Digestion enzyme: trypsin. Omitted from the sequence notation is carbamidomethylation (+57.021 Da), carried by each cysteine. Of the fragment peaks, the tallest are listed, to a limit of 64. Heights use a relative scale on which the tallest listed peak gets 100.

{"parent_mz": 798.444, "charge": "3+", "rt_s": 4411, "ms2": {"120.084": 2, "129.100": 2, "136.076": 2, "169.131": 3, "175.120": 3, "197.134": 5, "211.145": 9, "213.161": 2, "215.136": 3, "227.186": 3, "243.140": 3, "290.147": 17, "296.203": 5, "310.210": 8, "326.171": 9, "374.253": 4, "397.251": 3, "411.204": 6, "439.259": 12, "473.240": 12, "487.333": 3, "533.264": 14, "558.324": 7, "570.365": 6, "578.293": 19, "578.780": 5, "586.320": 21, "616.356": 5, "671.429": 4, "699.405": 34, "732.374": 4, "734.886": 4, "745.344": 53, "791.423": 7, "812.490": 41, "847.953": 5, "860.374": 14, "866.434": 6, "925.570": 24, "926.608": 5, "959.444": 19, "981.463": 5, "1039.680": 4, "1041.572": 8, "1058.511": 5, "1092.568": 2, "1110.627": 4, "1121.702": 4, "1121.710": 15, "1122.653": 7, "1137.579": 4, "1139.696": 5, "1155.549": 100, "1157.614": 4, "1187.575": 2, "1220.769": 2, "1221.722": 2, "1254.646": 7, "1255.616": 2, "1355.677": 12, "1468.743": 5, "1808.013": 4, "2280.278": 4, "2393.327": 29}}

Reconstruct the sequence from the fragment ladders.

Precursor neutral mass is 2392.310 Da (m/z 798.444, charge state 3+).

y series read C-terminus first; origin at water plus a proton (19.018):
y1 175.120: +156.102 = R
y2 290.147: +115.027 = D
y4 533.264: +243.117 = a gap that may be D + K, or G + W, or R + S (this step gives no order)
y6 745.344: +212.080 = a gap that may be D + P (this step gives no order)
y7 860.374: +115.030 = D
y8 959.444: +99.070 = V
y9 1058.511: +99.067 = V
y10 1155.549: +97.038 = P
y12 1355.677: +200.128 = a gap that may be L/I + S, or T + V (this step gives no order)
y13 1468.743: +113.066 = L/I
y(n) 1808.013: +339.270 = residues left unassigned
From the end of the y ladder to the whole peptide (MH+): 585.30 = residues left unassigned

Starting from a proton (1.007), the b series reads from the N-terminus:
b2 211.145: +210.138 = a gap that may be L/I + P (this step gives no order)
b3 310.210: +99.065 = V
b4 439.259: +129.049 = E
b5 586.320: +147.061 = F
b6 699.405: +113.085 = L/I
b7 812.490: +113.085 = L/I
b8 925.570: +113.080 = L/I
b10 1139.696: +214.126 = a gap that may be L/I + T (this step gives no order)

The complement of y 1355.677 lies 101.05 from b 1139.696: T
The complement of y 1155.549 lies 99.08 from b 1139.696: V

The steps fix {210.138}VEFLLLLTVPVVD{212.080}{243.117}DR, where a mass stands for residues that they leave open. L is written for L/I.

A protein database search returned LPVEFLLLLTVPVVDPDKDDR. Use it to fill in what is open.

Gap 210.138 -> LP (210.137)
Gap 212.080 -> PD (212.080)
Gap 243.117 -> KD (243.122)
Peptide mass: 2392.325 Da (calculated).

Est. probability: 0.99
Ions assigned: y1+ = 175.120, b2+ = 211.145, internal LT = 215.136, y2+ = 290.147, b3+ = 310.210, internal PVE = 326.171, b4+ = 439.259, internal PVEF = 473.240, internal FLLL = 487.333, y4+ = 533.264, a5+ = 558.324, y10++ = 578.293, b5+ = 586.320, b6+ = 699.405, y13++ = 734.886, y6+ = 745.344, y14++ = 791.423, b7+ = 812.490, y15++ = 847.953, y7+ = 860.374, b8+ = 925.570, y8+ = 959.444, y9+ = 1058.511, b10-H2O+ = 1121.702, y10-H2O+ = 1137.579, b10+ = 1139.696, y10+ = 1155.549, b11-H2O+ = 1220.769, y11+ = 1254.646, y12+ = 1355.677, y13+ = 1468.743, y16+ = 1808.013, y20+ = 2280.278, p+ = 2393.327